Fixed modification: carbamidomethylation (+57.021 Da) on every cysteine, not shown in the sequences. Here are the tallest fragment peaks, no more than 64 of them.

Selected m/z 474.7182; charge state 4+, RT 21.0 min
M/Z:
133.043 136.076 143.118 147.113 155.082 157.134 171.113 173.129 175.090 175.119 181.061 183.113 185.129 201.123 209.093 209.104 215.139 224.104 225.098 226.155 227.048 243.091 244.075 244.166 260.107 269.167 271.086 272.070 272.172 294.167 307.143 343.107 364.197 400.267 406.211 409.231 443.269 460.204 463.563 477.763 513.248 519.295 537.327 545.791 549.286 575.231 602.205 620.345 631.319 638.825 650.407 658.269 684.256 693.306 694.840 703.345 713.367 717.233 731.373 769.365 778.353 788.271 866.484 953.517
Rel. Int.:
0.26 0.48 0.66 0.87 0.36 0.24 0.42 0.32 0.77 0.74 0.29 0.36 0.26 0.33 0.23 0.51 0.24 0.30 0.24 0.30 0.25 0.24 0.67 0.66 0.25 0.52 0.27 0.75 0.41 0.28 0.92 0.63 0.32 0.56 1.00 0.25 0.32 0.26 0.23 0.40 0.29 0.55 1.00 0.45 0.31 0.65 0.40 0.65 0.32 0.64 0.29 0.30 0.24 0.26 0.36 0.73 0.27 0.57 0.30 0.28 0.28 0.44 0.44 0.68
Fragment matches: 147.113 (y1), 244.166 (y2), 400.267 (y3), 537.327 (y4), 269.167 (y4++), 650.407 (y5), 866.484 (y7), 953.517 (y8), 545.791 (y9++), 364.197 (y9+++), 638.825 (y11++), 703.345 (y12++), 226.155 (y2-H2O), 271.086 (b2-H2O), 272.070 (b2-NH3), 343.107 (b3-NH3), 602.205 (b5-H2O), 717.233 (b6-H2O), 788.271 (b7-H2O), 133.043 (immonium C(cam))
Putative IDs:
1. QCAMEDAHSSELHRPK | 99%
Theoretical neutral mass: 1894.8414 Da
Intensity explained: 38%
Backbone bonds with an ion: 10 of 15
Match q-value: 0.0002
Protein: Ubiquitin-like modifier-activating enzyme 5 (UBA5, A0A671VZY5)
Protein positions: 25-40
Residues whose order the peaks leave open: Q1-M4, D6-A7, S10-E11

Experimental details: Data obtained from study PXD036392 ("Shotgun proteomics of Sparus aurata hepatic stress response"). The biological material was derived from Sparus aurata. Experimental condition: material: liver; trial: net handling; time: 45 days. Protease used: trypsin. Spectra from Q Exactive.